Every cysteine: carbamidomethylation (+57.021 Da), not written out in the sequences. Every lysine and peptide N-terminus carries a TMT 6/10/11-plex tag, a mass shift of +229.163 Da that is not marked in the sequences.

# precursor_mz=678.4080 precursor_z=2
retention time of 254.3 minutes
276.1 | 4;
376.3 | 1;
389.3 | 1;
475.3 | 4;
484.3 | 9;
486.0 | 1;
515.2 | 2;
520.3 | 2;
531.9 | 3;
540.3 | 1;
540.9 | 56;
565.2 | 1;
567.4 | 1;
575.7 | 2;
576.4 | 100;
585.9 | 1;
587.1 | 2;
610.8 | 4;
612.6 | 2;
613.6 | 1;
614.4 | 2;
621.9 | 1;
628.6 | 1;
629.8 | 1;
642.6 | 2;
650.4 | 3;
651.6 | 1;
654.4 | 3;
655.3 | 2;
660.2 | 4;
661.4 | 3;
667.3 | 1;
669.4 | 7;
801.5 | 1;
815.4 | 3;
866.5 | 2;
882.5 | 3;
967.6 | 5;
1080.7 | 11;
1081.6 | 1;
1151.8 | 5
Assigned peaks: 276.1 = y2 +AW, 815.4 = y7, 967.6 = b7, 1080.7 = b8 +L, 1151.8 = b9 +A, 484.3 = y4-H2O, 669.4 = prec-H2O(2+), 1081.6 = b8 M+1
Suggested sequence: LVVPESLLAW (confidence 0.50) or anything else (confidence 0.50)

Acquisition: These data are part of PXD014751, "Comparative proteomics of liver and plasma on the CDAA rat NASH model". Species: Rattus norvegicus. The sample: strain: Han Wistar (RjHan:WI); time: 12 weeks on diet; diet: CDAA and CSAA animals mixed in one TMT plex. Proteolysis: trypsin. Fragmentation: CID; instrument: Orbitrap Fusion Lumos. Fragment masses are of low resolution, good to about 0.5 m/z.